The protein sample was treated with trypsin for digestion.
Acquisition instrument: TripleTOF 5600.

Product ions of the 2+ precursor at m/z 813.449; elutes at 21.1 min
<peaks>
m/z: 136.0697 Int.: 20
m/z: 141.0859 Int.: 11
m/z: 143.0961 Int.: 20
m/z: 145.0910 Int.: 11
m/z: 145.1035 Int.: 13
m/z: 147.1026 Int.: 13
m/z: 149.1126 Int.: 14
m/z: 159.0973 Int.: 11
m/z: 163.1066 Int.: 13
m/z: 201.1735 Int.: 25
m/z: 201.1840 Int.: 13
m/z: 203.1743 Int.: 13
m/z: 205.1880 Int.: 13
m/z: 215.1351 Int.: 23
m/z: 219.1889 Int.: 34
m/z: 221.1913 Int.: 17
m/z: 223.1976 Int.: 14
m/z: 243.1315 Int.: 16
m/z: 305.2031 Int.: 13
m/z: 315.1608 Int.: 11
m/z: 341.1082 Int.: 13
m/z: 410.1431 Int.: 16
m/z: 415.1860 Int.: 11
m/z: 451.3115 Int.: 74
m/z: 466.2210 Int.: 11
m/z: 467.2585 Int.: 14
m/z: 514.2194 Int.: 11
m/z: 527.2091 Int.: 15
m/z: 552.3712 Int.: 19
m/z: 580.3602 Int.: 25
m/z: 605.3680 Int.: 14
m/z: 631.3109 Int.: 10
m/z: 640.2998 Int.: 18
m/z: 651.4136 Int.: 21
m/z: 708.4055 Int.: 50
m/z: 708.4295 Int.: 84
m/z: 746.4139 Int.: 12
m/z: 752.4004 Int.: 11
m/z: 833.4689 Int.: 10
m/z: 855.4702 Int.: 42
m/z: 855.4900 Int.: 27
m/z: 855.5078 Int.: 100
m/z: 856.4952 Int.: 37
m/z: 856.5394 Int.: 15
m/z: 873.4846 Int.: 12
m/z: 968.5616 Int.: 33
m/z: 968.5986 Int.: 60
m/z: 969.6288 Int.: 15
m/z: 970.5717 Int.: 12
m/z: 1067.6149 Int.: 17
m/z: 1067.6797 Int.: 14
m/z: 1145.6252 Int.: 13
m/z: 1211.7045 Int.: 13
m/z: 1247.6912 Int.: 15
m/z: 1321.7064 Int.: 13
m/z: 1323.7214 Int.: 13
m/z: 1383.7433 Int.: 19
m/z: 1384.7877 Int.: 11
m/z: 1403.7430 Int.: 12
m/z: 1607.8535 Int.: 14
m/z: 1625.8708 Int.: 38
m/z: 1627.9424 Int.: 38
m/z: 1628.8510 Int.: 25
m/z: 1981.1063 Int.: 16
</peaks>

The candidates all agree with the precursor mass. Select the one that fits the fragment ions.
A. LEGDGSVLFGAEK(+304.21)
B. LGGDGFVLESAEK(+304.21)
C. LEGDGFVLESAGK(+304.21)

Choice A (LEGDGSVLFGAEK(+304.21)). Matched b and y ions by option: 9 for A, 2 for B and 5 for C.

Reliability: very high
Ions assigned: 451.3115 y(1), 580.3602 y(2), 708.4295 y(4), 855.4900 y(5), 968.5616 y(6), 1211.7045 y(9), 1383.7433 y(11), 243.1315 b(2), 415.1860 b(4), 640.2998 b(7)-H2O, 215.1351 a(2), 1625.8708 prec